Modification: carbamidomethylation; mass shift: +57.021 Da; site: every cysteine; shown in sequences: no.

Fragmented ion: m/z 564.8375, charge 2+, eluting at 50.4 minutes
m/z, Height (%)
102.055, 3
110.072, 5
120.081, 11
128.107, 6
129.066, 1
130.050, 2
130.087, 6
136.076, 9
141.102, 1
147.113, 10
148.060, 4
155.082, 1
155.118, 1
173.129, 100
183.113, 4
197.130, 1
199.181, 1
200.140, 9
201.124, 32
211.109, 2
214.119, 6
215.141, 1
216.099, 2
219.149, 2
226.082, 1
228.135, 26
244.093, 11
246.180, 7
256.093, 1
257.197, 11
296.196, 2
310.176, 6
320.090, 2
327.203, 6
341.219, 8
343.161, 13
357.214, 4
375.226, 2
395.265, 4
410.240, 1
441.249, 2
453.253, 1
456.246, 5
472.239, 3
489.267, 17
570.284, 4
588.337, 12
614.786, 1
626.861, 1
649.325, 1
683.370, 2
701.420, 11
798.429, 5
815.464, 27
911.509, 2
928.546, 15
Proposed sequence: SIINLVNEVK
Probability correct: 0.99
PTMs: none
Calculated mass: 1127.6550 Da
Bonds covered: 8 of 9
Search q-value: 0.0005
Order not fixed by the main ion series: S1-I2
Assigned peaks:
102.06	Imm-E
130.09	y1-NH3
147.11	y1
173.13	a2
183.11	b2-H2O
200.14	int(IN-CO)
201.12	b2
214.12	int(VN)
216.10	int(NE-CO)
226.08	int(NE-H2O)
228.14	int(IN)
244.09	int(NE)
246.18	y2
296.20	b3-H2O
327.20	int(NLV)
341.22	int(IIN)
343.16	int(VNE)
357.21	y3-H2O
375.23	y3
410.24	b4-H2O
441.25	int(NLVN)
456.25	int(LVNE)
472.24	y4-NH3
489.27	y4
588.34	y5
701.42	y6
798.43	y7-NH3
815.46	y7
928.55	y8

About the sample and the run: Sample conditions: organism: Treponema pedis; material: cell pellet. Proteins were proteolysed with trypsin. Run on Q Exactive.